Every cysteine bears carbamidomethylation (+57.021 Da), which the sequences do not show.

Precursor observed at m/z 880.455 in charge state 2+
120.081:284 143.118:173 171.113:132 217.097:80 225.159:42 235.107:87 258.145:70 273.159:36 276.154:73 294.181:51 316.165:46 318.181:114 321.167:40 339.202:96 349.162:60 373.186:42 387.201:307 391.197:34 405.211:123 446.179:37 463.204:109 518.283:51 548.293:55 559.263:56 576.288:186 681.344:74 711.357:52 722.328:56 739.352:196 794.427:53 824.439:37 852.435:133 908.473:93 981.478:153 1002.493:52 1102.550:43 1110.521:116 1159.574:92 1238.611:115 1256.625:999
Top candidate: GIFSVPGGHNLYLEEK
Confidence: 99%
Elemental formula: C81H122N20O24 | Monoisotopic mass: 1758.8941 Da | Explained intensity: 76% | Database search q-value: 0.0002 | Neutral mass: 1758.895 Da | Order not shown by the fragments: G1-I2, G8-H9, L13-E14, E15-K16
Annotated peaks: 120.081 is Imm-F, 143.118 is a2, 171.113 is b2, 217.097 is internal FS-H2O, 235.107 is internal FS, 258.145 is y2-H2O, 276.154 is y2, 318.181 is b3, 349.162 is internal PGGH, 387.201 is b4-H2O, 391.197 is internal NLY, 405.211 is b4, 463.204 is internal PGGHN, 518.283 is y4, 576.288 is internal PGGHNL, 681.344 is y5, 794.427 is y6, 824.439 is a9, 852.435 is b9, 908.473 is y7, 1102.550 is y9, 1159.574 is y10, 1238.611 is y11-H2O, 1256.625 is y11

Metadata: Sample conditions: material: cells. Protease used: trypsin. Data acquired on Orbitrap Fusion Lumos.